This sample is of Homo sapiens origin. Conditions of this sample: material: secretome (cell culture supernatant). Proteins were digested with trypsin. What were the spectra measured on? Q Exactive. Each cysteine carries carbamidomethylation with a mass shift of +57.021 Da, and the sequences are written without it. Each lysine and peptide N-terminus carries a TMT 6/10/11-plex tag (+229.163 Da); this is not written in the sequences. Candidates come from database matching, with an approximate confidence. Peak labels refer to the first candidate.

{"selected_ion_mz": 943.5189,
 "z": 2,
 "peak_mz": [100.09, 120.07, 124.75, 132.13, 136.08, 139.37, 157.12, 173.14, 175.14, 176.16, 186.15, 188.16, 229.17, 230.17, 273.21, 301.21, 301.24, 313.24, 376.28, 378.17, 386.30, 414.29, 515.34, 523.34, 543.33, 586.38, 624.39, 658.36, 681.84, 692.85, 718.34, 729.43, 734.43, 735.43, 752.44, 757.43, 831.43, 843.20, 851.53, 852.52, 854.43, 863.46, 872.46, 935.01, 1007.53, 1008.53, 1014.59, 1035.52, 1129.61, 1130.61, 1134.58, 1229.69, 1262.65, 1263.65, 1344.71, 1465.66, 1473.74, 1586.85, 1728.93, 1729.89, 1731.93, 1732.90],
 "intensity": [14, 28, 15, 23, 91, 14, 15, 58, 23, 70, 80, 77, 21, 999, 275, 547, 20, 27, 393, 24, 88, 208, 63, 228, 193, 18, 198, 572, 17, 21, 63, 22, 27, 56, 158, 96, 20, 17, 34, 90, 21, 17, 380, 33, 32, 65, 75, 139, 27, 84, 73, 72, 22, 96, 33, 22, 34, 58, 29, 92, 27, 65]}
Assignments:
- y1 +K, 376.28
- y2 +F, 523.34
- y3 +T, 624.39
- y4 +Q, 752.44
- y5 +V, 851.53
- y6 +Y, 1014.59
- y7 +D, 1129.61
- b1 +A, 301.21
- b2 +L, 414.29
- b3 +E, 543.33
- b4 +D, 658.36
- b5 +V, 757.43
- b6 +D, 872.46
- b7 +Y, 1035.52
- b9 +VQ, 1262.65
- y4-18, 734.43
- y4-17, 735.43
- a1, 273.21
- a2, 386.30
- a3, 515.34
- a5, 729.43
- a7, 1007.53
- precursor-17^2, 935.01
- int(VDY), 378.17
- imm Y, 136.08
- intact tag, 230.17
Best candidate: ALEDVDYVQTFK (very high)
Modified residues: only the fixed ones
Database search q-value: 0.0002
Precursor neutral mass: 1885.023 Da